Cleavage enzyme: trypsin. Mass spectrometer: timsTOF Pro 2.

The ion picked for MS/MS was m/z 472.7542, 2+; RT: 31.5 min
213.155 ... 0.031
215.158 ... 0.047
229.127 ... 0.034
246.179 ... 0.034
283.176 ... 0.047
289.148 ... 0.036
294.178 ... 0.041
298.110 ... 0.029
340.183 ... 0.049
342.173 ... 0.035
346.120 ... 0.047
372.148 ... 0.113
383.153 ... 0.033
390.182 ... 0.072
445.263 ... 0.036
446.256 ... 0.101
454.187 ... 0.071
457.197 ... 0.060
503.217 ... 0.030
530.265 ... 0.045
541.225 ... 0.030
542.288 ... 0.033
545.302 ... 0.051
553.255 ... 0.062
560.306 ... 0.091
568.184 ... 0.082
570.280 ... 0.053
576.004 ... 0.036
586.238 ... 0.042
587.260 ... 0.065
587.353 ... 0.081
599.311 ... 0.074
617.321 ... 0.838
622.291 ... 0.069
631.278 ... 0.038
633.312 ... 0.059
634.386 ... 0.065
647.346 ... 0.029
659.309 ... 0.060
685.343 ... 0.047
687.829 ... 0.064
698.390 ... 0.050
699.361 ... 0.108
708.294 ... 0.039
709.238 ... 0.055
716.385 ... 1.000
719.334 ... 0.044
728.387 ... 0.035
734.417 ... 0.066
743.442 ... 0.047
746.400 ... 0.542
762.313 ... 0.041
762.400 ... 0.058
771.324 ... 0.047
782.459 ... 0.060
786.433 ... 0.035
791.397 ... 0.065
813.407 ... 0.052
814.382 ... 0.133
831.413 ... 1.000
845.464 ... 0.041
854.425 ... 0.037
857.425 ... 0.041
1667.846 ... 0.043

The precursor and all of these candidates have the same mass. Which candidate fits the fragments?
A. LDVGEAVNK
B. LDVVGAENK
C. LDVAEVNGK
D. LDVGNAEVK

Best fit: D
Matched b and y ions stand at 4 for A, 3 for B, 3 for C and 7 for D.

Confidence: 0.99
Assignments: 246.179 y2, 342.173 internal VGNA, 372.148 internal GNAE, 446.256 y4, 542.288 y5-H2O, 553.255 b6-NH3, 560.306 y5, 570.280 b6, 599.311 y6-H2O, 617.321 y6, 699.361 y7-NH3, 716.385 y7, 813.407 y8-H2O, 814.382 y8-NH3, 831.413 y8